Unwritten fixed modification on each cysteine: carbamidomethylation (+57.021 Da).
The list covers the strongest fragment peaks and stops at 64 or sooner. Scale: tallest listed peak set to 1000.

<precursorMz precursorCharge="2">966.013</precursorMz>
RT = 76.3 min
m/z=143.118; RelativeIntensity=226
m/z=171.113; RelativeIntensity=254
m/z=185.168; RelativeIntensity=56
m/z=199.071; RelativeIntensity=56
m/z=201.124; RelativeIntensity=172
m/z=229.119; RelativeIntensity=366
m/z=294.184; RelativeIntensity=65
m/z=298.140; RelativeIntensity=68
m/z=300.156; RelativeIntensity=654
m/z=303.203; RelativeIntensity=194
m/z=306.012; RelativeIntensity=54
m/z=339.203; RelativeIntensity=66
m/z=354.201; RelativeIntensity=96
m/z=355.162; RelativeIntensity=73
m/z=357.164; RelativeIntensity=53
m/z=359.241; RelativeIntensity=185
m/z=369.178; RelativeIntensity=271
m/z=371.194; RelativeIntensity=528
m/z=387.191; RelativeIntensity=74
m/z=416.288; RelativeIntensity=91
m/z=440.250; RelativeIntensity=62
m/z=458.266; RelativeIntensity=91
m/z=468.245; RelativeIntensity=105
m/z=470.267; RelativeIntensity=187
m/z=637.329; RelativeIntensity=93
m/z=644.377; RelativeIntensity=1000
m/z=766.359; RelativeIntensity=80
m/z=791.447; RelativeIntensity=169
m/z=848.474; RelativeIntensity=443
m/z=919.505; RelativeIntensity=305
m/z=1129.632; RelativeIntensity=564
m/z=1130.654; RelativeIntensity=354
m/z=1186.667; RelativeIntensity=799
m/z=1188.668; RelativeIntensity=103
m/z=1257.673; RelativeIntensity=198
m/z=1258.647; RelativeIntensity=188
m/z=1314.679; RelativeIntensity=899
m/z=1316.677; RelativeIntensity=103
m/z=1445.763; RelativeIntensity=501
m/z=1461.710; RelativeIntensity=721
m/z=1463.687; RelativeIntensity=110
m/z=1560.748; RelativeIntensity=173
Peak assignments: 303.20 (y3); 416.29 (y4); 644.38 (y6); 791.45 (y7); 848.47 (y8); 919.51 (y9); 1129.63 (y11); 1186.67 (y12); 1445.76 (y15); 171.11 (b2); 300.16 (b3); 387.19 (b4); 369.18 (b4-H2O); 468.25 (b5-H2O); 143.12 (a2); 339.20 (int AGPL)
Possible sequences:
* GIESVMGAGPLAGFPMLGVK [99%]
Chemical formula: C87H143N21O24S2
Monoisotopic mass: 1930.0056 Da
Cleavages seen: 12 of 19
Protein: Elongation factor G (fusA, Q57CQ5)
Residues: 547-566
Taxon: Brucella abortus
Precursor neutral mass: 1930.011 Da
Order not fixed by the main ion series: G1-I2, M6-A8, P10-L11, P15-M16, G18-K20
Looks chimeric with: DLAAVFGQYSLEYDALR, charge 2, m/z 965.98; its peaks: 229.12 (b2); 359.24 (y3); 371.19 (b4); 637.33 (y5); 1461.71 (y12)

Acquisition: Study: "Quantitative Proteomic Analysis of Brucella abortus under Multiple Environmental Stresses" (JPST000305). The sample was prepared from Brucella abortus. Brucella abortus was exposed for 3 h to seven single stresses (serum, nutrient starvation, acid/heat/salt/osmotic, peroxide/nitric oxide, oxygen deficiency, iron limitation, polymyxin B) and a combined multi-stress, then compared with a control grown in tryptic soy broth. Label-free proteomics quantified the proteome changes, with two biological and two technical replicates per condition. Sample details: strain: 104-M; material: cells. Proteins were digested with trypsin. The instrument used was Q Exactive.